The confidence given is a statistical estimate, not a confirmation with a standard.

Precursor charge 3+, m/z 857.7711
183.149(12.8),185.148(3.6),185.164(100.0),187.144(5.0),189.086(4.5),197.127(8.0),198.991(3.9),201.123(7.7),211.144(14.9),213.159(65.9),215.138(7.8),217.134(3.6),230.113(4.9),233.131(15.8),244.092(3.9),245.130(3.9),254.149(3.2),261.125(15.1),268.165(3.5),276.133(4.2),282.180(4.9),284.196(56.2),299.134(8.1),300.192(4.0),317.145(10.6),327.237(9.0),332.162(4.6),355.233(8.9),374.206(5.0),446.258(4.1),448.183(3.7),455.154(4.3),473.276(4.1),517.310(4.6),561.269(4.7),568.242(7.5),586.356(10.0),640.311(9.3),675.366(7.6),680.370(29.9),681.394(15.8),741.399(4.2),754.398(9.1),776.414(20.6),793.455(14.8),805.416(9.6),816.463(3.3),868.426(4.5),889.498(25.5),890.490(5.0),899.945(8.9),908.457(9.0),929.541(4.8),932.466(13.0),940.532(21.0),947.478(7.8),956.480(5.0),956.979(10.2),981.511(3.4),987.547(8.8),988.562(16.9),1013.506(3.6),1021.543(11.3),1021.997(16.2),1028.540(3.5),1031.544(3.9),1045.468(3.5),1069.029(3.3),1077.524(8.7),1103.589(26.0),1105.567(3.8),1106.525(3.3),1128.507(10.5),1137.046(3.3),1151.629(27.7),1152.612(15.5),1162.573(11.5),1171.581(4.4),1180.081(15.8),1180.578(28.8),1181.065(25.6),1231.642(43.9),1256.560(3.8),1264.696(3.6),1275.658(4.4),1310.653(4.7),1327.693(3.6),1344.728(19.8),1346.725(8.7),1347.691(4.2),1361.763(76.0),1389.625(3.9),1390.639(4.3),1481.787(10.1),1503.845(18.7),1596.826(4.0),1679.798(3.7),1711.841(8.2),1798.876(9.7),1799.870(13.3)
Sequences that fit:
1) VISTQMLSDDHIQYFIYQTLR | 99%
Chemical formula: C116H179N29O35S
Intensity explained: 44%
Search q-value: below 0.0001
Protein match: Mitogen-activated protein kinase FUS3 (FUS3, P16892)
Protein positions: 103-123
Protein's organism: Saccharomyces cerevisiae
Observed mass: 2570.291 Da
Residues whose order the peaks leave open: V1-I2, T4-Q5, Q18-R21
Peaks accounted for: 185.164 a2, 213.159 b2, 1231.642 y9, 680.370 y5, 1180.578 y19++ isotope, 1103.589 y8, 940.532 y7, 1344.728 y10, 1021.997 y16++, 1180.081 y19++, 793.455 y6, 1799.870 y14 isotope, 317.145 int(STQ), 956.979 y15++ isotope, 1481.787 y11, 1798.876 y14, 899.945 y14++, 1077.524 y17-NH3++, 1711.841 y13, 299.134 int(STQ-H2O), 947.478 y15-H2O++, 956.480 y15++, 282.180 b3-H2O, 517.310 y4, 332.162 int(MLS), 455.154 int(SDDH), 741.399 y11++, 1596.826 y12, 300.192 b3, 448.183 int(STQM), 1327.693 y10-NH3

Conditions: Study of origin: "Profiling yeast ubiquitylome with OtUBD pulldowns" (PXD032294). This sample is of Saccharomyces cerevisiae origin. Conditions of this sample: material: whole cell lysate, affinity pulldown eluate; medium: YPD; time: mid-exponential phase. Proteins were digested with trypsin. The data come from Q Exactive.